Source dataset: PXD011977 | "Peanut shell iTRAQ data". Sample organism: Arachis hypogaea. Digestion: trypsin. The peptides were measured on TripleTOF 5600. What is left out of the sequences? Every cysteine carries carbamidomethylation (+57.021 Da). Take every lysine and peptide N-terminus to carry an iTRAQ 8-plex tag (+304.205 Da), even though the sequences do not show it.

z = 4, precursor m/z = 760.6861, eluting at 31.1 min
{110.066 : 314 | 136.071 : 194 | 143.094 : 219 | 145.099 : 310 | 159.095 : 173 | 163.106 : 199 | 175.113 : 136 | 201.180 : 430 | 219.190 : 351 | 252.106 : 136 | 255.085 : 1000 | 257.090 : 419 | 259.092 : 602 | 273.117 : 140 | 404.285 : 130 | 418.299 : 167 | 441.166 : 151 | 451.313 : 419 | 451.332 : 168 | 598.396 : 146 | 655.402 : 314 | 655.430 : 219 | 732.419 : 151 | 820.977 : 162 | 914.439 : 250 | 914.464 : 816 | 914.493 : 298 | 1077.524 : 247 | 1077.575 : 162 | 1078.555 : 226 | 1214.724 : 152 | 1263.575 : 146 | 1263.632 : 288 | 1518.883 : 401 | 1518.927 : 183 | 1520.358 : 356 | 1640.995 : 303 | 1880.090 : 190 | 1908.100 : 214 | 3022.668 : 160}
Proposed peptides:
#1 GAGLEAVISIRPGN[Deamidated]GPLPENHGFK [favoured, 65%]
#2 another sequence or form [outside chance, 35%]
Ions assigned: 451.313 (y1); 1520.358 (precursor++); 655.402 (y3); 1908.100 (b17); 1880.090 (a17); 820.977 (b14++); 732.419 (b5); 598.396 (y2)